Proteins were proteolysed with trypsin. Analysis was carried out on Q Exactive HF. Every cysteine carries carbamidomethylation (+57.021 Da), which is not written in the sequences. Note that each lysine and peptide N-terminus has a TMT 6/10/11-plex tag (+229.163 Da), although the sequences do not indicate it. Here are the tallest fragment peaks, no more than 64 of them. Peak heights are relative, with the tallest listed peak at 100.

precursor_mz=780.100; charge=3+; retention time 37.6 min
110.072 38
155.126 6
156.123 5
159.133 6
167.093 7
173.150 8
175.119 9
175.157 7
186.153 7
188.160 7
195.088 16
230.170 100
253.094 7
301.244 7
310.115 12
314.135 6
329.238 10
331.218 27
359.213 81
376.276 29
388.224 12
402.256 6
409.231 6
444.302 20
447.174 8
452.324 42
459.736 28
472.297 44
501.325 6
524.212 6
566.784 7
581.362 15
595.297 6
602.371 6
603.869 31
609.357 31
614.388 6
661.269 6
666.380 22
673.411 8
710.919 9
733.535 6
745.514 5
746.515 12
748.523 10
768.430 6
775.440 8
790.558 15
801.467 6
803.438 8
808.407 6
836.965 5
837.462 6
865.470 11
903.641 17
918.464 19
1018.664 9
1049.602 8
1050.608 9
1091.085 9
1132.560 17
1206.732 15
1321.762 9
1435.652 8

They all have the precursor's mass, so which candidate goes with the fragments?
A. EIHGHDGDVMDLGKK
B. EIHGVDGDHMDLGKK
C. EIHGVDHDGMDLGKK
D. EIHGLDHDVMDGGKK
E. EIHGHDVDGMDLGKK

E, that is, EIHGHDVDGMDLGKK.

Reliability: firm
Marked peaks:
y1: 376.276
y2: 733.535
y3: 790.558
y4: 903.641
y4(2+): 452.324
y5: 1018.664
y7: 1206.732
y7(2+): 603.869
y8: 1321.762
y9(2+): 710.919
y10(2+): 768.430
y11(2+): 836.965
y12(2+): 865.470
b1: 359.213
b2: 472.297
b3: 609.357
b4: 666.380
b5: 803.438
b6: 918.464
b6(2+): 459.736
b8: 1132.560
b8(2+): 566.784
b9(2+): 595.297
b11: 1435.652
y5-NH3(2+): 501.325
a1: 331.218
a2: 444.302
a3: 581.362
a5: 775.440
int. HG-CO: 167.093
int. HG: 195.088
int. HD: 253.094
int. GHD: 310.115
int. HGHD: 447.174
Imm-H: 110.072
tag ion: 230.170
y11(2+) M+1: 837.462